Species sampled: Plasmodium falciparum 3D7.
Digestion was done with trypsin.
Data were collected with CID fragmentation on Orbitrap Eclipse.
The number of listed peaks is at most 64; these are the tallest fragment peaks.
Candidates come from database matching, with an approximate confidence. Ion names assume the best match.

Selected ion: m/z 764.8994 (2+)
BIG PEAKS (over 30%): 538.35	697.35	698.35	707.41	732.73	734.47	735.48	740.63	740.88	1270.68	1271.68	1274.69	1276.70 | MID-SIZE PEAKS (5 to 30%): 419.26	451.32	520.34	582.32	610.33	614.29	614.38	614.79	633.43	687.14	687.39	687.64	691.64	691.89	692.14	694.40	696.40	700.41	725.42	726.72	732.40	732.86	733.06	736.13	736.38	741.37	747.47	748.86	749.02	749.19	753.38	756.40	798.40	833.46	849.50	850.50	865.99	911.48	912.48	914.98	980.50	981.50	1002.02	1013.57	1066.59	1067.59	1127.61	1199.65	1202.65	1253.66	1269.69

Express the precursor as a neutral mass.
It is 1527.784 Da, since (m/z − 1.00728) × 2 gives that value.

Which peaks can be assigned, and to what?
m/z 451.32: y1
m/z 419.26: b1
m/z 582.32: b2
m/z 697.35: b3
m/z 798.40: b4
m/z 911.48: b5
m/z 520.34: y2-H3PO4
m/z 633.43: y3-H3PO4
m/z 734.47: y4-H3PO4
m/z 849.50: y5-H3PO4
m/z 980.50: b6-H3PO4

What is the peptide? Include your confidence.
1. (+304.21)-NYDTLS(+79.97)K(+304.21) [98%]

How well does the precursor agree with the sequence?
Theory gives m/z 764.8988; the error is then +0.7 ppm.

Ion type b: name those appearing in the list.
b1, b2, b3, b4 and b5.

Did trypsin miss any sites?
Count: 0.